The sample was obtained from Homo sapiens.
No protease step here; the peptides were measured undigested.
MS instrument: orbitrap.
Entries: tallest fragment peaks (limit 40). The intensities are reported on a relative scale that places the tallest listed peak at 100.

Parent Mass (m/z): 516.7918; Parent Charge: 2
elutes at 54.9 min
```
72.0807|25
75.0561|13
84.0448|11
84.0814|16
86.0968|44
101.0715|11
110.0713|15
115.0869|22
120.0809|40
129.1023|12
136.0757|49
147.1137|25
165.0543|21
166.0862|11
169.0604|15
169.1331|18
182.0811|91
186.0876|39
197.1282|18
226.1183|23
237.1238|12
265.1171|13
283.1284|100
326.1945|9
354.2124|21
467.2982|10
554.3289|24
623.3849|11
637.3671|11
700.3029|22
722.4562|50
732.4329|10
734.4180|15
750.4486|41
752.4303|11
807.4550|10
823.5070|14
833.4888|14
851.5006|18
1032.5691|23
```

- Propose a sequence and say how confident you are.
  PQKLSPVTY (99%)

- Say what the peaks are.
  y1 at 182.0811, y2 at 283.1284, y7 at 807.4550, b2 at 226.1183, b3 at 354.2124, b4 at 467.2982, b5 at 554.3289, b6++ at 326.1945, b7 at 750.4486, b8 at 851.5006, y2-H2O at 265.1171, b7-H2O at 732.4329, b8-H2O at 833.4888, a7 at 722.4562, a8 at 823.5070, parent at 1032.5691, internal-PV-CO at 169.1331, internal-PV at 197.1282, immonium V at 72.0807, immonium Q-NH3 at 84.0448, immonium K-NH3 at 84.0814, immonium L/I at 86.0968, immonium Q at 101.0715, immonium Y at 136.0757

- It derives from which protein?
  DNA polymerase zeta catalytic subunit (REV3L, O60673), residues 811 to 819.